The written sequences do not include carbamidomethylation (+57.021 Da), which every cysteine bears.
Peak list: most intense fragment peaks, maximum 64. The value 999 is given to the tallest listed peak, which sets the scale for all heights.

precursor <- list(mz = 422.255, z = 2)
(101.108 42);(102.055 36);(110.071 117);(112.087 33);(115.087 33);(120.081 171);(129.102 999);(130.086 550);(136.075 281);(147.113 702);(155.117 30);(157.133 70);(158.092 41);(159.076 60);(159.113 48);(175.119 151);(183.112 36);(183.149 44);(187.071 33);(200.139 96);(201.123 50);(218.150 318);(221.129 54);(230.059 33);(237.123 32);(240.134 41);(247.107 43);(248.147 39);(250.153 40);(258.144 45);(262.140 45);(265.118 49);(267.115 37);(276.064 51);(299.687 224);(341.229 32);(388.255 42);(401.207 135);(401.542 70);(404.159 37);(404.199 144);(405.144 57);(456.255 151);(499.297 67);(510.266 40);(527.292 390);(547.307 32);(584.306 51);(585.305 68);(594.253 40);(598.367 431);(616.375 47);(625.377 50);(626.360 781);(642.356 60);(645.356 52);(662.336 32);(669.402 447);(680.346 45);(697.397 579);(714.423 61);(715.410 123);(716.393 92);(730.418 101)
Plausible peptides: {"ALRDAVAK": "firm"}
Chemical formula: C36H66N12O11
Monoisotopic mass: 842.4974 Da
Matched intensity: 67%
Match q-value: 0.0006
Protein: E3 ubiquitin-protein ligase RNF213 (RNF213, Q63HN8)
Residues: 4336-4343
Order not fixed by the main ion series: A1-R3
Fragment assignments:
- 147.113: y1
- 218.150: y2
- 388.255: y4
- 341.229: b3
- 456.255: b4
- 527.292: b5
- 626.360: b6
- 697.397: b7
- 129.102: y1-H2O
- 130.086: y1-NH3
- 200.139: y2-H2O
- 201.123: y2-NH3
- 642.356: y6-NH3
- 510.266: b5-NH3
- 157.133: a2
- 499.297: a5
- 598.367: a6
- 669.402: a7
- 159.076: int DA-CO
- 187.071: int DA
- 101.108: imm(K)
- 112.087: imm(R-NH3)

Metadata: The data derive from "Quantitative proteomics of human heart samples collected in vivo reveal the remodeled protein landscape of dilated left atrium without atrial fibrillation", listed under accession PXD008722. The analysed material came from Homo sapiens. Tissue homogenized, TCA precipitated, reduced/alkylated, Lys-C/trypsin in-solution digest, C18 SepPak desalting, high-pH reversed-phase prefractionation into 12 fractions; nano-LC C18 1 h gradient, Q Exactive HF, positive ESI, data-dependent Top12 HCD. Conditions of this sample: material: right atrium biopsy; clinical group: mitral valve regurgitation; fraction: 8. Proteolytic enzyme: trypsin. Fragmentation technique: HCD.